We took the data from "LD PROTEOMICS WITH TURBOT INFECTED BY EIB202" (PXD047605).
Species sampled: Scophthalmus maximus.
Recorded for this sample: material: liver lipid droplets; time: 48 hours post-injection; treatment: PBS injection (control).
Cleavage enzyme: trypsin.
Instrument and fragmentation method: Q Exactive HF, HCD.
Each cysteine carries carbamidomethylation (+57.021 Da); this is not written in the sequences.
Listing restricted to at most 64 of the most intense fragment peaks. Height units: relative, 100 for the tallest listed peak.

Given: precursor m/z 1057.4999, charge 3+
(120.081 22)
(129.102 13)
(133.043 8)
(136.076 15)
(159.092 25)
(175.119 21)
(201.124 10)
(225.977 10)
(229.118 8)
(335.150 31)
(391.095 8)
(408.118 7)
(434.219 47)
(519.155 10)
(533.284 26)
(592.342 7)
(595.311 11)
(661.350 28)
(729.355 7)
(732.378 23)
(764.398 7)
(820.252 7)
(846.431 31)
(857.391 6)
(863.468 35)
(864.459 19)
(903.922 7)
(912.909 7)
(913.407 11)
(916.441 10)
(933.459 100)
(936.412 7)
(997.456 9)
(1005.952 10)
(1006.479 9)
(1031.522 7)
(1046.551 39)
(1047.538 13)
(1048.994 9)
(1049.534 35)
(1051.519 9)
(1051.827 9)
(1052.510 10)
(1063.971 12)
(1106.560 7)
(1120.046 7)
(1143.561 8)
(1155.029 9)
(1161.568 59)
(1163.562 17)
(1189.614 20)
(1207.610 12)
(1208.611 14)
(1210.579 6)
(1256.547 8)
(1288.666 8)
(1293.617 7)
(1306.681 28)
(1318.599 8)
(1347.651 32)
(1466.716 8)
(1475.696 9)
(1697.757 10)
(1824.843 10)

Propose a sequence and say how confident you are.
VELLHNGVWGTVCDDQWDISNAQVVCR (99%)

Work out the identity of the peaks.
175.119 → y1
335.150 → y2
434.219 → y3
533.284 → y4
661.350 → y5
732.378 → y6
846.431 → y7
933.459 → y8
1046.551 → y9
1161.568 → y10
1347.651 → y11
1475.696 → y12
1155.029 → y19++
229.118 → b2
592.342 → b5
916.441 → y8-NH3
1143.561 → y10-H2O
729.355 → y12-H2O++
1031.522 → b9-NH3
1189.614 → b11-NH3
595.311 → b11-NH3++
1288.666 → b12-NH3
903.922 → b16-NH3++
201.124 → a2
1051.827 → precursor-NH3+++
391.095 → internal CDD
519.155 → internal CDDQ
133.043 → Imm-C(cam)
159.092 → Imm-W

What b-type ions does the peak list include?
b2 and b5.

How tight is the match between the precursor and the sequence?
The expected m/z is 1057.4976, making the error +2.2 ppm.

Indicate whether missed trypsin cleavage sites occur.
It has none.